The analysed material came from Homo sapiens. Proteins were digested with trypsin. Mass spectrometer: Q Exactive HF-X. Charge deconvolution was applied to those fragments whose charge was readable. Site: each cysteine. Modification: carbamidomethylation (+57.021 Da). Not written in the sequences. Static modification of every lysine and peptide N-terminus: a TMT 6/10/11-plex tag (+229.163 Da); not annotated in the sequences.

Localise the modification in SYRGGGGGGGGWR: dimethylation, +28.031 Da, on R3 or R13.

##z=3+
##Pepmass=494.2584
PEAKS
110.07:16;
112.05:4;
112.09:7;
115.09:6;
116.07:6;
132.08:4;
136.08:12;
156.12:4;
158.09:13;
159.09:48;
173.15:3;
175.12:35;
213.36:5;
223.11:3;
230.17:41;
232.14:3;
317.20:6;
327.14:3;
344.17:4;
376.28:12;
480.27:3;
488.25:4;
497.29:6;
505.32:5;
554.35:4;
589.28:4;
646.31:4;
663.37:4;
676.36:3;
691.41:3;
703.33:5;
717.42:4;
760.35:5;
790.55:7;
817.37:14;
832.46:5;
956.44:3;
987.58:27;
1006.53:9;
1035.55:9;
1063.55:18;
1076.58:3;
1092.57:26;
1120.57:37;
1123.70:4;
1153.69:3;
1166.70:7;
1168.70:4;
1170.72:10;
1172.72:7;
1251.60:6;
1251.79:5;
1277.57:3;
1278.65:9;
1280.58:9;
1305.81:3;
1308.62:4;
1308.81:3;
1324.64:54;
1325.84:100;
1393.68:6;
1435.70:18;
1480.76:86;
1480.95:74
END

Site = R3; peptide = SYR[+28.0313]GGGGGGGGWR. With the modification on R3 there is a fit to y_1 at 175.12, b_10 at 1063.55 and b_11 at 1120.57; with it on R13 there is not.

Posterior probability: 90%
Fragment matches: 112.09 [Imm-R-NH3]; 136.08 [Imm-Y]; 158.09 [y_1-NH3]; 159.09 [Imm-W]; 175.12 [y_1]; 230.17 [whole tag]; 317.20 [b_1]; 344.17 [y_2-NH3]; 480.27 [b_2]; 488.25 [prec-H2O^3+]; 589.28 [y_6]; 646.31 [y_7]; 703.33 [y_8]; 760.35 [y_9]; 817.37 [y_10]; 1006.53 [b_9]; 1035.55 [a_10]; 1063.55 [b_10]; 1092.57 [a_11]; 1120.57 [b_11]; 1480.76 [prec]